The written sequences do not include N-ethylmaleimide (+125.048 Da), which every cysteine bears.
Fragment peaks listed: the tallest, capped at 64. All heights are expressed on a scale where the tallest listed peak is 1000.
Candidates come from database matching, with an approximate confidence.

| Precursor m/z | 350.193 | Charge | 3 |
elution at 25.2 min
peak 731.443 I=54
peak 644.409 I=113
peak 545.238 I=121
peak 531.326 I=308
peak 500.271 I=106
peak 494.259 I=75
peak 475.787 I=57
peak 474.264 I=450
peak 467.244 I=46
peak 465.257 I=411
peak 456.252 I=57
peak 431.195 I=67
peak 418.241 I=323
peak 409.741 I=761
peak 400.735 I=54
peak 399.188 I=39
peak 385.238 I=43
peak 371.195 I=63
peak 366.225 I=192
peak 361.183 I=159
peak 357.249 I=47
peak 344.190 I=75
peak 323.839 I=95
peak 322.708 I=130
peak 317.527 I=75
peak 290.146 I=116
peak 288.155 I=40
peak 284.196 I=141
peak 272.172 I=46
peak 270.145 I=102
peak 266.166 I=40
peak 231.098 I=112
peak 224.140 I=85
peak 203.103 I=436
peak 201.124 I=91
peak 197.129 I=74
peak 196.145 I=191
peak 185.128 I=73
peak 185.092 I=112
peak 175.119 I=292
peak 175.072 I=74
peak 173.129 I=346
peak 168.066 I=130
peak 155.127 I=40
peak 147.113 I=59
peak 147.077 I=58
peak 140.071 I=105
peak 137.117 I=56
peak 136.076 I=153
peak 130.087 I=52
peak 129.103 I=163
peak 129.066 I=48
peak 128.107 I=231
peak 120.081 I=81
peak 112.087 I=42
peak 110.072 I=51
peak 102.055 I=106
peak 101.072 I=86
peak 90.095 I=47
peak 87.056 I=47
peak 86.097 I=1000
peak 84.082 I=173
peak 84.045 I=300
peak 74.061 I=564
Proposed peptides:
1. TESSLLKDR (very strong, 99%)
Mods: none; Theoretical neutral mass: 1047.5560 Da; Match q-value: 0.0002; From protein: Ribosome biogenesis protein NOP53 (CG1785, Q9W3C2); Organism: Drosophila melanogaster
Labelled peaks: 175.119: y1, 290.146: y2, 418.241: y3, 531.326: y4, 266.166: y4²⁺, 644.409: y5, 322.708: y5²⁺, 731.443: y6, 366.225: y6²⁺, 409.741: y7²⁺, 474.264: y8²⁺, 231.098: b2, 400.735: y7-H2O²⁺, 465.257: y8-H2O²⁺, 74.061: a1, 203.103: a2, 344.190: parent-H2O³⁺, 147.077: internal-SS-CO, 173.129: internal-SL-CO, 175.072: internal-SS, 201.124: internal-SL, 270.145: internal-SSL-H2O, 288.155: internal-SSL, 84.045: immonium E-H2O, 84.082: immonium K-NH3, 86.097: immonium L/I, 102.055: immonium E, 112.087: immonium R-NH3

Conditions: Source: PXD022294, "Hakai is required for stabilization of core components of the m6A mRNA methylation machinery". Material from Drosophila melanogaster was analysed. The sample: strain: S2R+; material: cells; silac mix: Hakai knockdown (heavy) vs lacZ control knockdown (light), forward. Peptides were generated by digestion with trypsin. Peptides were fragmented with HCD and the spectra were recorded on Q Exactive Plus.